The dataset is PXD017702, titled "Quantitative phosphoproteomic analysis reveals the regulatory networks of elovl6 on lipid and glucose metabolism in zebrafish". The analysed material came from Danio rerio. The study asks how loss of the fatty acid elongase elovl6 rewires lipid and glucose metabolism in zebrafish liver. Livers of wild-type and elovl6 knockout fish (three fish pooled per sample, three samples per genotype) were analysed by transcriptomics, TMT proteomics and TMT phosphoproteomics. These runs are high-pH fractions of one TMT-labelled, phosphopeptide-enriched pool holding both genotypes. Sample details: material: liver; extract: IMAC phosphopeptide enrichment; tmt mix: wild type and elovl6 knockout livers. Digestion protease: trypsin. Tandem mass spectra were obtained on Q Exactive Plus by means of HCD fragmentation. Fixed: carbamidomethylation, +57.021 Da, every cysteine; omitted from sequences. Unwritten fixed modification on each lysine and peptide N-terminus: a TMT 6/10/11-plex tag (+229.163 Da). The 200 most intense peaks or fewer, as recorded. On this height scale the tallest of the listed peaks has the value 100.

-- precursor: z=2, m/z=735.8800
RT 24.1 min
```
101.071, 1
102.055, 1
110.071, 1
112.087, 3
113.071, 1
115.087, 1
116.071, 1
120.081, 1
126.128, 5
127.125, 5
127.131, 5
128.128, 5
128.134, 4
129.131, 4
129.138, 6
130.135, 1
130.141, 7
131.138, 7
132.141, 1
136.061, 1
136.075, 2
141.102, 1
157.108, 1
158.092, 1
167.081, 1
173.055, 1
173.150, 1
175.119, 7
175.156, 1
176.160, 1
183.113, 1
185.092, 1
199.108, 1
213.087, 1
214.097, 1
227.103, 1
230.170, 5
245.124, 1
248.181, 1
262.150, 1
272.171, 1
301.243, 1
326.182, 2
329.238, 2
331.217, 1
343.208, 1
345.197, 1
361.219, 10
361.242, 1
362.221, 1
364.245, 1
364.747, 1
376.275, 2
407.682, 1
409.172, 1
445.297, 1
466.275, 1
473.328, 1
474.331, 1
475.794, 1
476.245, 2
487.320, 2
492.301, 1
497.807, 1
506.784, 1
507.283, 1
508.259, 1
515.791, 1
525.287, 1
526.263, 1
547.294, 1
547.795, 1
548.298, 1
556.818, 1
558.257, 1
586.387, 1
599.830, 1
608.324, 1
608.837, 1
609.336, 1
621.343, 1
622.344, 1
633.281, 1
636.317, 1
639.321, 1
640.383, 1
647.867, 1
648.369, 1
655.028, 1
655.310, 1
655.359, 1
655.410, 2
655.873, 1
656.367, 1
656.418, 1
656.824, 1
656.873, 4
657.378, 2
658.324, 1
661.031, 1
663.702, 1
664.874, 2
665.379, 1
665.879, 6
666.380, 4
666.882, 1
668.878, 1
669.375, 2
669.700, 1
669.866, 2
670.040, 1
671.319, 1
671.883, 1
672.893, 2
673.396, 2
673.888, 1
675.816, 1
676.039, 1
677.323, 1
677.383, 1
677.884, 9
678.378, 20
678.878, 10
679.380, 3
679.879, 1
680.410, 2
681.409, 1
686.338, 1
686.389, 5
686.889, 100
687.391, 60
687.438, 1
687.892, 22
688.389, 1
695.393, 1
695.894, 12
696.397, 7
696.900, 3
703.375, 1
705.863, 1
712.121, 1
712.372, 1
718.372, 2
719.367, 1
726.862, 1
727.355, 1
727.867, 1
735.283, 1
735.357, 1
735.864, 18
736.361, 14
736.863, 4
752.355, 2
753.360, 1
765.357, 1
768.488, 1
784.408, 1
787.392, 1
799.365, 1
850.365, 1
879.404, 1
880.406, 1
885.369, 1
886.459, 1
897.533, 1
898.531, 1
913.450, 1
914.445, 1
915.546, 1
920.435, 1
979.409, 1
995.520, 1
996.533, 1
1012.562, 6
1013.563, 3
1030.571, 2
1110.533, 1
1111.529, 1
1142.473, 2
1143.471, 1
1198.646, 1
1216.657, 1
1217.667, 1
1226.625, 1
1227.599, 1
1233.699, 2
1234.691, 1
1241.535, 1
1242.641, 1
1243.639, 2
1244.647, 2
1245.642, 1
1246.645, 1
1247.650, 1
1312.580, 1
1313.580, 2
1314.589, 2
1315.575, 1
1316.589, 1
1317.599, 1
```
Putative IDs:
* TRVS(ph)LEDVSR, firm
Modified residues: phosphorylation on S4
Formula: C55[13C]4H105N17[15N]O23P
Calculated mass: 1469.7442 Da
Precursor error: +0.8 ppm
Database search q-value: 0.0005
Stretches of unproven order: L5-E6
Interpreted peaks: [(175.119, "y1"), (262.150, "y2"), (361.219, "y3"), (476.245, "y4"), (718.372, "y6"), (885.369, "y7"), (331.217, "b1"), (487.320, "b2"), (586.387, "b3"), (1110.533, "b7"), (157.108, "y1-H2O"), (158.092, "y1-NH3"), (245.124, "y2-NH3"), (343.208, "y3-H2O"), (787.392, "y7-H3PO4"), (886.459, "y8-H3PO4"), (655.410, "b4-H3PO4"), (768.488, "b5-H3PO4"), (897.533, "b6-H3PO4"), (1012.562, "b7-H3PO4"), (506.784, "b7-H3PO4++"), (599.830, "b9-H3PO4++"), (686.889, "precursor-H3PO4++"), (102.055, "Imm-E"), (112.087, "Imm-R-NH3"), (230.170, "whole tag"), (126.128, "tag reporter"), (127.125, "tag reporter"), (127.131, "tag reporter"), (128.128, "tag reporter"), (128.134, "tag reporter"), (129.131, "tag reporter"), (129.138, "tag reporter"), (130.135, "tag reporter"), (130.141, "tag reporter"), (131.138, "tag reporter"), (132.141, "tag reporter iso1"), (362.221, "y3 iso1"), (507.283, "b7-H3PO4++ iso1"), (656.418, "b4-H3PO4 iso1"), (687.391, "precursor-H3PO4++ iso1"), (687.892, "precursor-H3PO4++ iso2"), (688.389, "precursor-H3PO4++ iso3"), (898.531, "b6-H3PO4 iso1"), (1013.563, "b7-H3PO4 iso1"), (1111.529, "b7 iso1")]